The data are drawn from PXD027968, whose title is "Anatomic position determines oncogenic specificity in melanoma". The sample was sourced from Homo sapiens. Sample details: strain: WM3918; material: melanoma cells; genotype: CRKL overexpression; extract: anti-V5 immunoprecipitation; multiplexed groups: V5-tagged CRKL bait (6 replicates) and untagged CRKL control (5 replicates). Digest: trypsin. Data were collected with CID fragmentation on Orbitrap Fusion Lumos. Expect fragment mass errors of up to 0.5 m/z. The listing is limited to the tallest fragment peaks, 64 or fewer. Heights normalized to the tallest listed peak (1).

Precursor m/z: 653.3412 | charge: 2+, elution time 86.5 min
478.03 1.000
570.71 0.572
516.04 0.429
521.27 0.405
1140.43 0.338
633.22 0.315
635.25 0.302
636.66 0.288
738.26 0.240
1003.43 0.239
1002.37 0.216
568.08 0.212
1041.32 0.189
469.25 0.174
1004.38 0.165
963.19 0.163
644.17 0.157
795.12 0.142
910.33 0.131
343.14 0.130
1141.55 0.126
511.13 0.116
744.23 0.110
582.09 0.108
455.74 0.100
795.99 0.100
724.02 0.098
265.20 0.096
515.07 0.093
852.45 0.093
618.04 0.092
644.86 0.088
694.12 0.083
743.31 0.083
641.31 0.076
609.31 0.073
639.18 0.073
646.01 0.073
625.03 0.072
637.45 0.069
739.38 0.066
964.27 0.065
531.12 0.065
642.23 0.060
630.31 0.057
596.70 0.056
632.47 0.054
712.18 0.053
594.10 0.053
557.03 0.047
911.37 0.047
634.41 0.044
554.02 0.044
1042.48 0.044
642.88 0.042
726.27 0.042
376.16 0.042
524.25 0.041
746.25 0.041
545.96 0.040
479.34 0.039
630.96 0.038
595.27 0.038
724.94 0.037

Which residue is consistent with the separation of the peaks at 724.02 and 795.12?
It works out to 71.10, which fits alanine (A) (residue mass 71.04).

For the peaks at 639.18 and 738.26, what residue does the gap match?
Subtraction gives 99.08, which matches the residue mass of valine (V) (99.07).

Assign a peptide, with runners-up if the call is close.
(+229.16)-LPAAGVGDMVM(+15.99)
Probability correct: 99%

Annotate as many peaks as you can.
1140.43 [b10]; 738.26 [b6]; 568.08 [y5]; 1041.32 [b9]; 963.19 [y10]; 644.17 [p-H2O^2]; 795.12 [y8]; 910.33 [b8]; 343.14 [b1]; 1141.55 [b10 13C]; 511.13 [b3]; 582.09 [b4]; 724.02 [y7]; 639.18 [b5]; 739.38 [b6 13C]; 964.27 [y10 13C]; 911.37 [b8 13C]; 1042.48 [b9 13C]; 724.94 [y7 13C]

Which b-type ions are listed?
b1, b3, b4, b5, b6, b8, b9 and b10.

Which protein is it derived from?
Large ribosomal subunit protein uL14 (RPL23, P62829), residues 52 to 62.